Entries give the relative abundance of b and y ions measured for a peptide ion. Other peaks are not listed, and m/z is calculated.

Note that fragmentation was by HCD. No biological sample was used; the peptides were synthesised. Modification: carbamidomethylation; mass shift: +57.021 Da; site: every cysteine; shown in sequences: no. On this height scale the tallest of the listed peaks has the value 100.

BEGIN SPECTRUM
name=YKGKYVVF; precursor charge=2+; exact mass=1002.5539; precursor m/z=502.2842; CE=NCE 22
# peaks
166.086 45 [y(1)]
265.155 22 [y(2)]
292.166 30 [b(2)]
349.187 1 [b(3)]
370.211 5 [b(6)^2]
419.745 100 [b(7)^2]
420.753 18 [y(7)^2]
477.282 4 [b(4)]
527.286 2 [y(4)]
640.345 3 [b(5)]
712.403 71 [y(6)]
739.414 27 [b(6)]
838.482 44 [b(7)]
840.498 5 [y(7)]
END SPECTRUM

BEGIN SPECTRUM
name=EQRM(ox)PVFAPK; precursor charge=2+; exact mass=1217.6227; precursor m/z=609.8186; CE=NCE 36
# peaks
147.113 21 [y(1)]
244.166 100 [y(2)]
315.203 14 [y(3)]
379.187 5 [b(6)^2]
414.210 5 [b(3)]
452.721 2 [b(7)^2]
462.271 4 [y(4)]
545.297 3 [y(9)^2]
561.245 4 [b(4)]
658.392 3 [y(6)]
757.366 7 [b(6)]
904.435 8 [b(7)]
975.472 18 [b(8)]
END SPECTRUM

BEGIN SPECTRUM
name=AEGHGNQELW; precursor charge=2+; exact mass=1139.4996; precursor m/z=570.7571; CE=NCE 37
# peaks
201.087 9 [b(2)]
205.097 100 [y(1)]
258.108 4 [b(3)]
318.181 21 [y(2)]
347.649 7 [b(7)^2]
395.167 26 [b(4)]
412.170 4 [b(8)^2]
452.189 19 [b(5)]
566.232 45 [b(6)]
694.290 62 [b(7)]
823.333 99 [b(8)]
936.417 15 [b(9)]
END SPECTRUM

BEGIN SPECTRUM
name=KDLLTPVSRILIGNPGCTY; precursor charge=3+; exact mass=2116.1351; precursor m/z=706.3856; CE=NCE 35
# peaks
182.081 83 [y(1)]
244.129 20 [b(2)]
283.129 100 [y(2)]
357.213 19 [b(3)]
443.159 9 [y(3)]
470.297 16 [b(4)]
505.803 6 [b(9)^2]
562.345 8 [b(10)^2]
571.345 21 [b(5)]
597.234 43 [y(5)]
618.887 20 [b(11)^2]
668.398 1 [b(6)]
675.429 16 [b(12)^2]
703.940 13 [b(13)^2]
760.962 71 [b(14)^2]
767.466 4 [b(7)]
809.488 2 [b(15)^2]
837.999 13 [b(16)^2]
918.014 4 [b(17)^2]
968.538 2 [b(18)^2]
END SPECTRUM

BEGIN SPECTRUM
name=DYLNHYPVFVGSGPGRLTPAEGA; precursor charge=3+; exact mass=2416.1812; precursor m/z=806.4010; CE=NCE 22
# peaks
147.076 2 [y(2)]
444.209 6 [y(5)]
575.272 1 [b(9)^2]
624.806 1 [b(10)^2]
653.317 1 [b(11)^2]
806.428 100 [y(17)^2]
936.973 1 [b(17)^2]
968.516 2 [y(10)]
987.497 9 [b(18)^2]
1071.542 2 [b(20)^2]
1136.063 2 [b(21)^2]
END SPECTRUM

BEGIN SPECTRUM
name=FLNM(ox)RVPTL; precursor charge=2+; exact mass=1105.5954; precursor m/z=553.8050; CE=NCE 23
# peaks
132.102 6 [y(1)]
261.160 27 [b(2)]
330.202 77 [y(3)]
375.203 9 [b(3)]
389.207 11 [b(6)^2]
423.729 28 [y(7)^2]
429.271 5 [y(4)]
437.734 12 [b(7)^2]
480.271 12 [y(8)^2]
488.258 47 [b(8)^2]
522.238 2 [b(4)]
585.372 7 [y(5)]
678.339 6 [b(5)]
732.407 9 [y(6)]
777.408 100 [b(6)]
846.450 85 [y(7)]
959.534 5 [y(8)]
END SPECTRUM

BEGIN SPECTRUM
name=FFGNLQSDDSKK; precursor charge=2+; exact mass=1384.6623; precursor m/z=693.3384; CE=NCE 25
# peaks
147.113 12 [y(1)]
275.208 3 [y(2)]
295.144 41 [b(2)]
352.166 10 [b(3)]
362.240 14 [y(3)]
460.738 3 [y(8)^2]
466.208 17 [b(4)]
477.267 13 [y(4)]
517.759 6 [y(9)^2]
546.270 63 [y(10)^2]
579.293 17 [b(5)]
592.294 8 [y(5)]
619.804 50 [y(11)^2]
679.326 42 [y(6)]
707.351 4 [b(6)]
807.384 49 [y(7)]
909.410 5 [b(8)]
920.468 27 [y(8)]
1024.437 4 [b(9)]
1034.511 17 [y(9)]
1091.533 100 [y(10)]
1111.469 2 [b(10)]
1238.601 6 [y(11)]
1239.564 8 [b(11)]
END SPECTRUM

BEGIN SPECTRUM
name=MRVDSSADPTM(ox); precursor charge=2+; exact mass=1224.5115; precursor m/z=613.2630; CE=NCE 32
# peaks
166.053 36 [y(1)]
267.101 15 [y(2)]
288.149 2 [b(2)]
364.154 34 [y(3)]
431.690 2 [b(8)^2]
479.181 4 [y(4)]
502.244 10 [b(4)]
589.276 2 [b(5)]
676.308 4 [b(6)]
747.345 11 [b(7)]
862.372 100 [b(8)]
959.425 2 [b(9)]
1060.473 8 [b(10)]
END SPECTRUM

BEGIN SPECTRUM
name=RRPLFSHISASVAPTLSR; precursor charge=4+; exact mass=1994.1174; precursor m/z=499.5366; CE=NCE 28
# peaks
175.119 5 [y(1)]
262.151 1 [y(2)]
287.171 38 [y(5)^2]
322.690 5 [y(6)^2]
336.535 1 [b(8)^3]
365.545 16 [b(9)^3]
375.235 8 [y(3)]
389.224 14 [b(10)^3]
418.235 31 [b(11)^3]
447.756 24 [b(7)^2]
451.259 4 [y(9)^2]
474.937 4 [b(13)^3]
476.283 14 [y(4)]
504.299 11 [b(8)^2]
547.815 7 [b(9)^2]
573.336 100 [y(5)]
583.333 14 [b(10)^2]
626.849 55 [b(11)^2]
644.373 30 [y(6)]
676.383 35 [b(12)^2]
711.902 30 [b(13)^2]
743.441 5 [y(7)]
830.473 5 [y(8)]
901.510 3 [y(9)]
988.542 3 [y(10)]
END SPECTRUM

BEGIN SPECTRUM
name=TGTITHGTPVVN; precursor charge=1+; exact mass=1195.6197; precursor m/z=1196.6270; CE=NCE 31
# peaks
232.129 4 [y(2)]
260.124 3 [b(3)]
428.250 14 [y(4)]
474.256 5 [b(5)]
529.298 4 [y(5)]
611.315 30 [b(6)]
668.336 27 [b(7)]
723.378 26 [y(7)]
769.384 100 [b(8)]
824.426 13 [y(8)]
866.437 3 [b(9)]
937.510 9 [y(9)]
965.505 29 [b(10)]
1064.573 37 [b(11)]
END SPECTRUM

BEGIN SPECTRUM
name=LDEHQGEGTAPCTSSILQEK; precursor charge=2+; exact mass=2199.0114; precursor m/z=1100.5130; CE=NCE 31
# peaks
147.113 4 [y(1)]
276.155 15 [y(2)]
404.214 22 [y(3)]
495.220 22 [b(4)]
517.298 41 [y(4)]
623.278 52 [b(5)]
680.300 4 [b(6)]
717.414 7 [y(6)]
804.446 7 [y(7)]
809.342 37 [b(7)]
905.494 11 [y(8)]
921.936 30 [y(17)^2]
967.412 19 [b(9)]
986.457 44 [y(18)^2]
1038.449 52 [b(10)]
1043.971 4 [y(19)^2]
1162.577 100 [y(10)]
1233.614 26 [y(11)]
1334.662 4 [y(12)]
1391.683 30 [y(13)]
1577.748 19 [y(15)]
END SPECTRUM

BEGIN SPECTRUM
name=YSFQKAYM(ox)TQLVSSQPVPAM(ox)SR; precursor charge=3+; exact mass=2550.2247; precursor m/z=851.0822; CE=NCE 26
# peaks
251.103 3 [b(2)]
262.151 2 [y(2)]
289.142 6 [y(5)^2]
387.202 6 [y(7)^2]
526.230 4 [b(4)]
568.758 2 [b(9)^2]
577.276 43 [y(5)]
632.787 20 [b(10)^2]
654.325 4 [b(5)]
676.345 4 [y(6)]
689.329 24 [b(11)^2]
725.362 6 [b(6)]
738.863 8 [b(12)^2]
773.397 100 [y(7)]
782.379 6 [b(13)^2]
825.895 1 [b(14)^2]
888.425 4 [b(7)]
889.925 3 [b(15)^2]
901.456 7 [y(8)]
988.488 10 [y(9)]
1035.460 4 [b(8)]
1075.520 21 [y(10)]
1077.538 2 [y(19)^2]
1136.508 2 [b(9)]
1174.589 6 [y(11)]
1264.567 7 [b(10)]
1287.673 2 [y(12)]
1377.651 7 [b(11)]
1476.719 5 [b(12)]
1778.842 2 [b(15)]
END SPECTRUM